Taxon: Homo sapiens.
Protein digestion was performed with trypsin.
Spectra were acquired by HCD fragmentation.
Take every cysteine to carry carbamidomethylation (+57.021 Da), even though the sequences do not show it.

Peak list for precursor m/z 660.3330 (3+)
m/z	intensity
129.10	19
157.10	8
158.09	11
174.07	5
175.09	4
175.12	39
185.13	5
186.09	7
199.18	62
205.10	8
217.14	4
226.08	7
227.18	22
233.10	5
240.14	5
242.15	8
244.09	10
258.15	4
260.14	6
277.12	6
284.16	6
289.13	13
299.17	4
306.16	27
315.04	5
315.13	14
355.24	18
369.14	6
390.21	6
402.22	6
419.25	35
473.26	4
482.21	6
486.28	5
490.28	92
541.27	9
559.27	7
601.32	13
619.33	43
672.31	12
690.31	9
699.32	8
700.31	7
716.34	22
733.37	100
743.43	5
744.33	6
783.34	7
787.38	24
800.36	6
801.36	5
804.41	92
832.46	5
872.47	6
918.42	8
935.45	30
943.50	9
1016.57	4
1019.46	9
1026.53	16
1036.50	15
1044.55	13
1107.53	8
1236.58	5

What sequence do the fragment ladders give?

A neutral mass of 1977.977 Da follows from the precursor at m/z 660.3330 with charge 3+.

The y series goes from the C-terminus, and its starting value is water plus a proton (19.018):
y1 175.12: +156.10 = R
y2 306.16: +131.04 = M
y3 419.25: +113.09 = L/I
y4 490.28: +71.03 = A
y5 619.33: +129.05 = E
y6 733.37: +114.04 = N
y7 804.41: +71.04 = A
y8 935.45: +131.04 = M
y9 1036.50: +101.05 = T
y10 1107.53: +71.03 = A
y11 1236.58: +129.05 = E
Subtracting the last y ion from MH+: 742.40 = residues left unassigned

b series, reading in from the N-terminus, initial value a proton (1.007):
b2 227.18: +226.17 = a gap consistent with L/I + L/I
b3 355.24: +128.06 = Q
b4 486.28: +131.04 = M
b 943.50: +457.22 = residues left unassigned
b 1044.55: +101.05 = T

The complement of y 1236.58 lies 257.13 from b 486.28: a gap that may be A + W, or E + K, or R + T (this step gives no order)

That gives (226.17 Da)QM(257.13 Da)EATMANEALMR; these steps do not settle the rest. Each L may be isoleucine.

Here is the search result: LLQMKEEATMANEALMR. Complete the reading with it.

Gap 226.17 -> LL (226.168)
Gap 257.13 -> KE (257.138)
Calculated mass 1977.969 Da; observed 1977.977 Da.

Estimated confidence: high
Annotated peaks: 158.09: y1-NH3+ | 175.12: y1+ | 185.13: AL internal | 186.09: AN internal | 199.18: a2+ | 205.10: TM-CO internal | 226.08: NE-H2O internal | 227.18: b2+ | 233.10: TM internal | 240.14: KE-H2O internal | 242.15: LQ internal | 244.09: NE internal | 258.15: KE internal | 260.14: MK internal | 289.13: y2-NH3+ | 299.17: b5-NH3++ | 306.16: y2+ | 315.13: ANE internal | 355.24: b3+ | 402.22: y3-NH3+ | 419.25: y3+ | 473.26: y4-NH3+ | 486.28: b4+ | 490.28: y4+ | 601.32: y5-H2O+ | 619.33: y5+ | 716.34: y6-NH3+ | 733.37: y6+ | 787.38: y7-NH3+ | 804.41: y7+ | 918.42: y8-NH3+ | 935.45: y8+ | 943.50: b8+ | 1026.53: b9-H2O+ | 1036.50: y9+ | 1044.55: b9+ | 1107.53: y10+ | 1236.58: y11+